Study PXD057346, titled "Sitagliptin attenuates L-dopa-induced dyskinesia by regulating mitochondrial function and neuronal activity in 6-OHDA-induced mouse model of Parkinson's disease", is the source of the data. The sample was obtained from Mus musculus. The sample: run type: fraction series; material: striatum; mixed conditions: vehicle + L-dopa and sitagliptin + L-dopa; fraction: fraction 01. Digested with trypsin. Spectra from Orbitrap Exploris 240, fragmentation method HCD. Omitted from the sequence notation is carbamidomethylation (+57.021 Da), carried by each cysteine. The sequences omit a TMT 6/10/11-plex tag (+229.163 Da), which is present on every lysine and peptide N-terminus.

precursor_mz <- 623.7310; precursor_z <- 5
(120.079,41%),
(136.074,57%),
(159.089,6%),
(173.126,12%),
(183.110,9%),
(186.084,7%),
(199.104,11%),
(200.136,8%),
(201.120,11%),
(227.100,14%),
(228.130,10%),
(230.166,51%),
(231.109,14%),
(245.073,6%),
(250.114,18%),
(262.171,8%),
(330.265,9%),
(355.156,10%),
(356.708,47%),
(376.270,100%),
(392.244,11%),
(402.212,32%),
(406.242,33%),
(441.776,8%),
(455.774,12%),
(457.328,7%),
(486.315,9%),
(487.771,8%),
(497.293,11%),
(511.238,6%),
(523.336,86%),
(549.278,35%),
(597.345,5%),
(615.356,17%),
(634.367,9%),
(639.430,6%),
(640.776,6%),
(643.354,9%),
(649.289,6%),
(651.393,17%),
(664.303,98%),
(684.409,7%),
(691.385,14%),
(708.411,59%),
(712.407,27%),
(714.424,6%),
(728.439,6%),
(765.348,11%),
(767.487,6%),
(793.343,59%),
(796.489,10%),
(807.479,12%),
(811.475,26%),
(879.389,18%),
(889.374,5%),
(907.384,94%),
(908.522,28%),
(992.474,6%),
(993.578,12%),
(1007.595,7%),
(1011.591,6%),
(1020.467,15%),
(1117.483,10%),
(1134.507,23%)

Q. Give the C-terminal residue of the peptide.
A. Lysine, i.e. K.

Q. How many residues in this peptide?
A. The peptide is 21 residues long.

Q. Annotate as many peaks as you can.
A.
376.270: y1 +K
523.336: y2 +F
262.171: y2 2+
651.393: y3 +Q
708.411: y4 +G
807.479: y5 +V
908.522: y6 +T
1007.595: y7 +V
796.489: y10 2+ +QKV
402.212: b2 +GD
549.278: b3 +F
664.303: b4 +D
793.343: b5 +E
907.384: b6 +N
1020.467: b7 +L
1134.507: b8 +N
634.367: y3-NH3
691.385: y4-NH3
889.374: b6-H2O
1117.483: b8-NH3
765.348: a5
879.389: a6
992.474: a7
173.126: int VT-CO
183.110: int VT-H2O
186.084: int GQ
199.104: int PE-CO
200.136: int NL-CO
201.120: int VT
227.100: int PE
228.130: int NL
245.073: int DE
355.156: int PEQ
457.328: int KV
486.315: int QK
597.345: int EQK-H2O
615.356: int EQK
712.407: int PEQK
714.424: int EQKV
811.475: int PEQKV
120.079: imm F
136.074: imm Y
230.166: intact tag

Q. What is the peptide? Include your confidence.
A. GDFDENLNYPEQKVVTVGQFK (confidence 99%)